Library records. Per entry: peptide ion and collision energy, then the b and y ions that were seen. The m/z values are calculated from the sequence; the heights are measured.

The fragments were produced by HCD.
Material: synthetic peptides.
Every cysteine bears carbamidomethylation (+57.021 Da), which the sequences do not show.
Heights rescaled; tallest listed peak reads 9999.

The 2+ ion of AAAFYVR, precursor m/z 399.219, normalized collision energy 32
* 143.081  6801 "b2"
* 175.119  3501 "y1"
* 214.119  1200 "b3"
* 274.187  1400 "y2"
* 292.663  500 "y4 2+"
* 437.251  6699 "y3"
* 584.319  6601 "y4"
* 655.356  9999 "y5"
* 726.393  1800 "y6"

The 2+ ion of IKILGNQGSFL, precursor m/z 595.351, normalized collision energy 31
* 132.102  6000 "y1"
* 242.186  3601 "b2"
* 279.170  9999 "y2"
* 355.270  4399 "b3"
* 366.202  300 "y3"
* 412.753  400 "b8 2+"
* 423.224  200 "y4"
* 456.269  700 "b9 2+"
* 468.354  2600 "b4"
* 525.376  600 "b5"
* 529.803  300 "b10 2+"
* 551.282  900 "y5"
* 639.419  500 "b6"
* 665.325  400 "y6"
* 722.347  800 "y7"
* 767.477  800 "b7"
* 824.499  1000 "b8"
* 835.431  600 "y8"
* 911.531  4699 "b9"
* 948.515  500 "y9"
* 1058.599  2199 "b10"
* 1076.610  700 "y10"

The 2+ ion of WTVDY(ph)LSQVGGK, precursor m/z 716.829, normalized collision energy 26
* 147.113  500 "y1"
* 204.134  700 "y2"
* 261.156  5097 "y3"
* 288.134  4899 "b2"
* 360.224  2400 "y4"
* 387.203  300 "b3"
* 488.283  1200 "y5"
* 502.230  900 "b4"
* 523.731  700 "y9 2+"
* 573.266  4299 "y10 2+"
* 575.315  3999 "y6"
* 623.789  900 "y11 2+"
* 688.399  3501 "y7"
* 745.259  500 "b5"
* 858.343  500 "b6"
* 931.428  2800 "y8"
* 945.375  100 "b7"
* 1046.455  8900 "y9"
* 1073.434  300 "b8"
* 1145.524  9999 "y10"
* 1172.502  600 "b9"
* 1229.524  200 "b10"
* 1246.572  3100 "y11"

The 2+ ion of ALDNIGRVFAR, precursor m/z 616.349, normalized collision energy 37
* 175.119  6000 "y1"
* 185.128  2400 "b2"
* 246.156  400 "y2"
* 300.155  1500 "b3"
* 353.211  300 "y6 2+"
* 393.224  900 "y3"
* 409.753  900 "y7 2+"
* 414.198  1000 "b4"
* 466.775  9999 "y8 2+"
* 492.293  1300 "y4"
* 524.288  900 "y9 2+"
* 527.282  400 "b5"
* 580.830  300 "y10 2+"
* 705.415  300 "y6"
* 740.405  900 "b7"
* 986.542  700 "b9"
* 1057.579  900 "b10"

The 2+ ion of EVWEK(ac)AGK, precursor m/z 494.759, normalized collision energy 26
* 147.113  600 "y1"
* 204.134  1400 "y2"
* 229.118  1500 "b2"
* 275.171  2199 "y3"
* 380.703  5898 "y6 2+"
* 430.237  300 "y7 2+"
* 445.277  3999 "y4"
* 574.320  5000 "y5"
* 760.399  9999 "y6"
* 859.467  100 "y7"

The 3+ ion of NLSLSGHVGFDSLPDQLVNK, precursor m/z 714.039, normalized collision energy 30
* 147.113  600 "y1"
* 228.134  4299 "b2"
* 261.156  2500 "y2"
* 315.166  900 "b3"
* 360.224  1300 "y3"
* 407.227  4099 "y7 2+"
* 473.308  800 "y4"
* 564.278  100 "b11 2+"
* 601.367  1300 "y5"
* 607.794  100 "b12 2+"
* 638.333  500 "y11 2+"
* 709.363  400 "b7"
* 716.394  900 "y6"
* 784.907  600 "y14 2+"
* 808.431  400 "b8"
* 813.446  9999 "y7"
* 856.934  1000 "y16 2+"
* 865.453  100 "b9"
* 913.476  900 "y17 2+"
* 926.531  500 "y8"
* 956.992  3899 "y18 2+"
* 1012.521  100 "b10"
* 1013.563  1100 "y9"
* 1127.548  300 "b11"
* 1128.589  700 "y10"
* 1214.580  1200 "b12"
* 1275.658  400 "y11"
* 1327.664  500 "b13"
* 1332.679  1800 "y12"
* 1431.748  500 "y13"

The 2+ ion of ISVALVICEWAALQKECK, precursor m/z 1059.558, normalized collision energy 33
* 147.113  1100 "y1"
* 201.123  1300 "b2"
* 300.192  2500 "b3"
* 307.143  3100 "y2"
* 371.229  9999 "b4"
* 436.186  1400 "y3"
* 484.313  3701 "b5"
* 564.281  4099 "y4"
* 583.381  3501 "b6"
* 692.340  3300 "y5"
* 768.371  1200 "y12 2+"
* 805.424  2500 "y6"
* 817.905  500 "y13 2+"
* 874.447  500 "y14 2+"
* 876.461  4399 "y7"
* 909.966  600 "y15 2+"
* 947.498  3601 "y8"
* 1133.577  3601 "y9"
* 1262.620  2500 "y10"
* 1422.650  4799 "y11"
* 1535.734  5097 "y12"
* 1634.803  1300 "y13"